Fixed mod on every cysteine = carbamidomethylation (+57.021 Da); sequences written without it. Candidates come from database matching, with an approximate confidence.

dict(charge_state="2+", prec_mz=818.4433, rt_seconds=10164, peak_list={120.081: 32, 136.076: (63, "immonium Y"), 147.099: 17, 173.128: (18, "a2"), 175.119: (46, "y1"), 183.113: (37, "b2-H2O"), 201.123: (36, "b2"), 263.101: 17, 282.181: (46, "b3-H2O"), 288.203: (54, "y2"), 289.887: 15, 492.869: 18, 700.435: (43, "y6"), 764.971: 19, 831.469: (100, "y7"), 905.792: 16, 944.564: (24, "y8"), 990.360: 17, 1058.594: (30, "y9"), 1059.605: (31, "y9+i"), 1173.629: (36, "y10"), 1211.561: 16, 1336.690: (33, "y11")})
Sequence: LSVYDNIMGILEIR
Estimated confidence: 99%
Modifications: none
Calculated mass: 1634.8702 Da
Share of listed intensity explained: 78%
Cleavages seen: 9 of 13
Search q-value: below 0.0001
Protein match: Lipopolysaccharide export system ATP-binding protein LptB (PMI3649, B4EXJ9)
Position in protein: 93-106

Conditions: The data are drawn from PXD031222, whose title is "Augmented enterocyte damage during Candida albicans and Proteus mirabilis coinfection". Species listed for the study: Candida albicans and Proteus mirabilis HI4320. The sample: strain: HI4320; medium: KBM cell culture medium; treatment: none (unconditioned medium); time: 5 h. The protease used was trypsin. What were the spectra measured on? Q Exactive HF.